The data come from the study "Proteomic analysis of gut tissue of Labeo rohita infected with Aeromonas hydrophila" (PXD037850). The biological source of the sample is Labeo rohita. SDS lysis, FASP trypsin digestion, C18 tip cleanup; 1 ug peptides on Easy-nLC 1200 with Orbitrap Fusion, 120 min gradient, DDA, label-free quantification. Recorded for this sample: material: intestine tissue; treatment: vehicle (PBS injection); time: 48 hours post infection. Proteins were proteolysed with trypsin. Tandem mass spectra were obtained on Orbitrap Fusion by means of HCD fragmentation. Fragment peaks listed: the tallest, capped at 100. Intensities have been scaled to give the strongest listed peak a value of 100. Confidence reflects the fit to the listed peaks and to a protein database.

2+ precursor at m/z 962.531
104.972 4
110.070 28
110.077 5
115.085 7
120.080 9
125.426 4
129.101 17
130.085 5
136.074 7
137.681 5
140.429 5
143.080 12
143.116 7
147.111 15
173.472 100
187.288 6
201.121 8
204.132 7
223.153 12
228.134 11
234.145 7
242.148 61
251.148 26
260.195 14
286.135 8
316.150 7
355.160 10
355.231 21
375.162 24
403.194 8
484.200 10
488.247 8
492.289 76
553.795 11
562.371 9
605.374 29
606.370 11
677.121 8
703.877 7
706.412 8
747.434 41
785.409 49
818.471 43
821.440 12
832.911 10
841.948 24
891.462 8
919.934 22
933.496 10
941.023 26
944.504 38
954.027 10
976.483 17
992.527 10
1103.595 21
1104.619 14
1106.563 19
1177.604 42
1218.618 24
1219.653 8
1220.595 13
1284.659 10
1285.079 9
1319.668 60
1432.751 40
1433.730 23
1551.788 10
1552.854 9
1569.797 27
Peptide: [+43.0058]-VVIHLTDGLDAPYNILK
Confidence: 85%
PTMs: carbamylation on the N-terminus | Chemical formula: C88H142N22O26 | Share of listed intensity explained: 64% | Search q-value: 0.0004 | Observed mass: 1923.047 Da | Order taken from the database: G8-L9, P12-N14
Ion assignments:
492.29  b4
242.15  b2
1319.67  y12
785.41  y14++
818.47  y7
1177.60  b11
747.43  y6
1432.75  y13
605.37  b5
110.07  imm H
1569.80  y14
251.15  int. IH
375.16  int. PYN
841.95  y15++
1218.62  y11
355.23  b3
1103.60  y10
1106.56  b10
129.10  y1-H2O
147.11  y1
260.20  y2
143.08  b1
223.15  int. IH-CO
821.44  b7
553.80  b10++
228.13  int. NI
933.50  y8
1551.79  b14
286.14  int. DGL
706.41  b6
488.25  int. PYNI
136.07  imm Y
115.09  a1
130.09  y1-NH3